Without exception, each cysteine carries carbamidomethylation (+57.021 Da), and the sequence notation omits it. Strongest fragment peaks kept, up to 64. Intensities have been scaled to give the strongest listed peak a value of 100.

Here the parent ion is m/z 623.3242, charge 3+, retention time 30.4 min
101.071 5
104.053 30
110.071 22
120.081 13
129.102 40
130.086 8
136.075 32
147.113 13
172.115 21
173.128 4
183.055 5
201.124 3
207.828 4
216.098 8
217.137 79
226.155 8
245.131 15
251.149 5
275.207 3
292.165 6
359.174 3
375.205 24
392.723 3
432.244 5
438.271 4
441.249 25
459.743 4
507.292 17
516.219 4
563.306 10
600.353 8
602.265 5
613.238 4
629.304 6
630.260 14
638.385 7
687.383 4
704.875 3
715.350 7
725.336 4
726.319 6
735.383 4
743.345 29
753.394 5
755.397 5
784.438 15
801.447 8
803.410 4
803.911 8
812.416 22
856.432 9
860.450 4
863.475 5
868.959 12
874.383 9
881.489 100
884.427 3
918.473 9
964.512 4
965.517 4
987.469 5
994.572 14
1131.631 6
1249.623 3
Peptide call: MLNTNYHLPPSPKPMK [99%]
Chemical formula: C84H134N22O22S2
Theoretical neutral mass: 1866.9484 Da
Precursor mass error: +1.2 ppm
Bonds covered: 12 of 15
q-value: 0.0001
Protein match: ATP synthase F(0) complex subunit 8 (MT-ATP8, P03928)
Residues: 28-43
Organism: Homo sapiens
Neutral mass: 1866.951 Da
Ions assigned: 881.49 = y8 | 217.14 = a2 | 129.10 = y1-H2O | 136.08 = immonium Y | 104.05 = immonium M | 441.25 = y8²⁺ | 375.21 = y3 | 110.07 = immonium H | 812.42 = y14²⁺ | 507.29 = int(PPSPK) | 784.44 = y7 | 245.13 = b2 | 994.57 = y9 | 147.11 = y1 | 868.96 = y15²⁺ | 874.38 = b7 | 803.91 = y14-NH3²⁺ | 226.16 = int(PK) | 130.09 = y1-NH3 | 216.10 = int(NT) | 600.35 = y5 | 292.17 = y5-NH3²⁺ | 1131.63 = y10 | 863.48 = y8-H2O | 755.40 = y13²⁺ | 251.15 = int(HL) | 432.24 = y8-H2O²⁺ | 987.47 = b8 | 687.38 = y6 | 803.41 = y14-H2O²⁺ | 860.45 = y15-NH3²⁺ | 516.22 = int(TNYH) | 359.17 = b3 | 704.88 = y12²⁺ | 392.72 = y7²⁺

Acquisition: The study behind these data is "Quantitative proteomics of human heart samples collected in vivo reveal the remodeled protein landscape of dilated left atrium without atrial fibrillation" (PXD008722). The sample comes from Homo sapiens. The sample: material: right atrium biopsy; clinical group: mitral valve regurgitation; fraction: 5. The proteins had been digested by trypsin. Recorded with HCD fragmentation (instrument: Q Exactive).